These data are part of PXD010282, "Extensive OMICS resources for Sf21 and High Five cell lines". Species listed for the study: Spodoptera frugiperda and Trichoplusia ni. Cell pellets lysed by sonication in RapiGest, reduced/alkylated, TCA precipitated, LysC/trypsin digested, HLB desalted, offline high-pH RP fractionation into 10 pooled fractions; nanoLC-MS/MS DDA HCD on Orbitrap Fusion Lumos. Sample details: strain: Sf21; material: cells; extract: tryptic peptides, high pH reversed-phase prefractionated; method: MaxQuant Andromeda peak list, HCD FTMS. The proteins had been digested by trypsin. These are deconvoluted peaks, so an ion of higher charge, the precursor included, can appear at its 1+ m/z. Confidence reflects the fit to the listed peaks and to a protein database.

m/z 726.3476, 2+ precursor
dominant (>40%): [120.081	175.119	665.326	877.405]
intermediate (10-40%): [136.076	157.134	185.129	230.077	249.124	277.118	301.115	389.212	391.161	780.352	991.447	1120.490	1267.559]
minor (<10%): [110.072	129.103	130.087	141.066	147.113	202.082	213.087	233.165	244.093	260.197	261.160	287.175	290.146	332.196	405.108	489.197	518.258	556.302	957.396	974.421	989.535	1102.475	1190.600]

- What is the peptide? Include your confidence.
  ALFENPDFEVDR (fairly confident)

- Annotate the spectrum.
  y1 at 175.119, y2 at 290.146, y3 at 389.212, y4 at 518.258, y5 at 665.326, y6 at 780.352, y7 at 877.405, y8 at 991.447, y9 at 1120.490, y10 at 1267.559, b2 at 185.129, b3 at 332.196, y8-NH3 at 974.421, y9-H2O at 1102.475, a2 at 157.134, int(PD) at 213.087, int(LF-CO) at 233.165, int(EN) at 244.093, int(FE-CO) at 249.124, int(LF) at 261.160, int(FE) at 277.118, int(FEN) at 391.161, int(PDFE) at 489.197, immonium F at 120.081

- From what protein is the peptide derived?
  Nucleolar protein 10 isoform X10 (LOC118273387, A0A9R0DMC6, Spodoptera frugiperda), residues 480 to 491 (shared; other genes: 1).

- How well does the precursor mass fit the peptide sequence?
  The error is +5.4 ppm relative to the theoretical m/z of 726.3437.

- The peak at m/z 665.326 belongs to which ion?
  The ion at m/z 665.326 is y5, corresponding to the last 5 residues (FEVDR), charge 1+.

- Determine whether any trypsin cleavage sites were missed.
  Missed cleavages: none.